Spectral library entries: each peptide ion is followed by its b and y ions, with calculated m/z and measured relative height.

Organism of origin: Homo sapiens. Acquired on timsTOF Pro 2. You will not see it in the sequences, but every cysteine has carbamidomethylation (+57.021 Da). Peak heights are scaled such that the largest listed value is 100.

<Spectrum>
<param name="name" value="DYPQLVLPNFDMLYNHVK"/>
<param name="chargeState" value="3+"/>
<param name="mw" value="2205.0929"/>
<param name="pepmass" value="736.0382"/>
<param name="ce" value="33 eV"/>
<mz_array>1377.662 1019.498 964.509 851.953 795.411 773.430 745.877 689.335 660.346 617.293 583.787 497.283</mz_array>
<intensity_array>19 37 41 54 22 69 100 90 17 17 68 41</intensity_array>
<ann>"y11" "y8" "y16++" "y14++" "y13++" "y6" "y12++" "y11++" "y5" "b5" "y9++" "y4"</ann>
</Spectrum>

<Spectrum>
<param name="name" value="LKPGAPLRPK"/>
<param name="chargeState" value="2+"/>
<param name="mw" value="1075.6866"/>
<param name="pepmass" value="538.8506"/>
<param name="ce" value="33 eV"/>
<mz_array>835.515 738.462 681.441 610.404 513.351 400.267 244.166 242.186</mz_array>
<intensity_array>100 61 47 81 15 27 14 29</intensity_array>
<ann>"y8" "y7" "y6" "y5" "y4" "y3" "y2" "b2"</ann>
</Spectrum>

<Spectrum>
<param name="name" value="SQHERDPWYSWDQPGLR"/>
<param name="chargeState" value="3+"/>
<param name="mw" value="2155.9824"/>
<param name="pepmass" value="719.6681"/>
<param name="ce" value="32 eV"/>
<mz_array>1587.661 1404.670 1307.617 1286.555 1199.523 1121.537 1036.459 971.453 958.474 902.924 871.442 858.363 850.380 838.402 794.334 753.327 736.821 702.838 685.363 643.781 638.300 600.265 570.336 561.272 518.733 482.199 479.741 442.277 436.225 425.694 377.167 353.157 345.224 319.654</mz_array>
<intensity_array>17 20 42 15 39 21 64 60 30 36 40 43 42 26 45 41 8 30 55 34 8 59 91 35 100 44 50 75 33 51 83 19 20 45</intensity_array>
<ann>"b12" "y11" "y10" "b10" "b9" "y9" "b8" "y15++" "y8" "y14++" "y7" "b13++" "b7" "y13++" "b12++" "b6" "b11++" "y11++" "y6" "b10++" "b5" "b9++" "y5" "y9++" "b8++" "b4" "y8++" "y4" "y7++" "b7++" "b6++" "b3" "y3" "b5++"</ann>
</Spectrum>

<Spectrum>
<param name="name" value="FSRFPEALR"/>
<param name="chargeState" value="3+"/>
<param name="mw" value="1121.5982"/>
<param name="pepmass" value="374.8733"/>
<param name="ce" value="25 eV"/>
<mz_array>732.404 585.336 538.277 488.283 488.272 444.756 391.209 359.240 288.203</mz_array>
<intensity_array>37 68 11 29 100 76 37 12 30</intensity_array>
<ann>"y6" "y5" "b4" "y4" "y8++" "y7++" "b3" "y3" "y2"</ann>
</Spectrum>